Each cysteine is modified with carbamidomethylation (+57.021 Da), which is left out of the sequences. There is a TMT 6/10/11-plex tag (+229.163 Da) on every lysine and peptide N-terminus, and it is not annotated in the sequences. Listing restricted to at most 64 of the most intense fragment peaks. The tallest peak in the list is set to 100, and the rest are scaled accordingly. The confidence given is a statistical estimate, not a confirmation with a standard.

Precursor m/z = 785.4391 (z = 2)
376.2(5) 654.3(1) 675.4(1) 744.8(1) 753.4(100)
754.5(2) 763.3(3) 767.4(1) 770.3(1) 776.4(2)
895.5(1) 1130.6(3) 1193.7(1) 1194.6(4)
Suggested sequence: M(ox)GQIIQYDK
Reliability: 90%
Runners-up: none
Molecular formula: C64[13C]8H118N14[15N]2O20S
Calculated mass: 1568.8638 Da
Matched intensity: 13%
Bond coverage: 4 of 8
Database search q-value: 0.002
Source protein: Probable E3 ubiquitin-protein ligase HERC4 (HERC4, Q5GLZ8)
Species: Homo sapiens
Residues the ladder does not order: G2-I4, I5-Q6, Y7-D8
Peak annotations:
m/z 376.2: y1
m/z 654.3: y3
m/z 895.5: y5
m/z 1193.7: y8
m/z 675.4: b4
m/z 1194.6: b8
m/z 776.4: precursor-H2O++

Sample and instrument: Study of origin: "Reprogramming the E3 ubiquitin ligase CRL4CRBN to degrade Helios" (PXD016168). The sample comes from Homo sapiens. Conditions of this sample: run type: fraction series; strain: Jurkat; material: cells; health: T-cell acute lymphoblastic leukemia cell line; time: 4 hours; tmt channels: vehicle (DMSO) x3, ALV1 1 µM, ALV2 1 µM; fraction: 2. Proteins were proteolysed with trypsin. Data were collected with CID fragmentation on Orbitrap Fusion Lumos. MS2 resolution: low (0.5 m/z tolerance).